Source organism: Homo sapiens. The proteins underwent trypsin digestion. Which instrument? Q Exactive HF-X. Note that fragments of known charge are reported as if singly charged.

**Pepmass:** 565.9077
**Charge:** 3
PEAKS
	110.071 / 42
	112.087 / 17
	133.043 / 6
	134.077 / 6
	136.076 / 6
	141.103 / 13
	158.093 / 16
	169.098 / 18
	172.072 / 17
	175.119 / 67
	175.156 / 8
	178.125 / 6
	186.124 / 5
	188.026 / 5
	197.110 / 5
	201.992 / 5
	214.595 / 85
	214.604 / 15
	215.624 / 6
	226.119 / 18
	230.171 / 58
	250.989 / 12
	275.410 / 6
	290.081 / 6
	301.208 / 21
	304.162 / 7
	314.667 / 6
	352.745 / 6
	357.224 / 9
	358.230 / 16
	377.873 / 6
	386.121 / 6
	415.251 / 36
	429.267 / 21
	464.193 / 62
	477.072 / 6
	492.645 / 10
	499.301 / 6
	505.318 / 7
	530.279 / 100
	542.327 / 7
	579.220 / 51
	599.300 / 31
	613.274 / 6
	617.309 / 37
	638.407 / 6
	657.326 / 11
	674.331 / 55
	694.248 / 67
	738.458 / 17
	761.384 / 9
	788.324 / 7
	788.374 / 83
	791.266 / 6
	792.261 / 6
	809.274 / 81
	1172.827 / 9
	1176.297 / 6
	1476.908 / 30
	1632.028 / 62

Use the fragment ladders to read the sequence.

The uncharged mass of the precursor at m/z 565.9077 (3+) is 1694.701 Da.

y series, read from the C-terminus, starting from water plus a proton (19.018):
y1 175.119: +156.101 = R
y2 304.162: +129.043 = E
y3 464.193: +160.031 = C(+57.02)
y4 579.220: +115.027 = D
y5 694.248: +115.028 = D
y6 809.274: +115.026 = D
From the last y ion up to MH+: 886.43 = an open gap

b ladder (N-terminus first), start = proton (1.007):
b1 301.208: +300.201 = A with the terminal +229.16
b2 358.230: +57.022 = G
b3 415.251: +57.021 = G
b4 530.279: +115.028 = D
b5 617.309: +87.030 = S
b6 674.331: +57.022 = G
b7 788.374: +114.043 = N

Across the two ladders, b 788.374 to the complement of y 809.274: 99.07 = V

The matching peptide is (tmt)-AGGDSGNVDDDC(cam)ER; 1694.700 Da is its calculated mass.

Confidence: 99%
Ion assignments:
* 112.09 = immonium R-NH3
* 133.04 = immonium C(cam)
* 158.09 = y1-NH3
* 172.07 = GN internal
* 175.12 = y1
* 230.17 = whole tag
* 290.08 = C(cam)E internal
* 301.21 = b1
* 304.16 = y2
* 358.23 = b2
* 415.25 = b3
* 464.19 = y3
* 530.28 = b4
* 579.22 = y4
* 599.30 = b5-H2O
* 617.31 = b5
* 674.33 = b6
* 694.25 = y5
* 788.37 = b7
* 791.27 = y6-H2O
* 809.27 = y6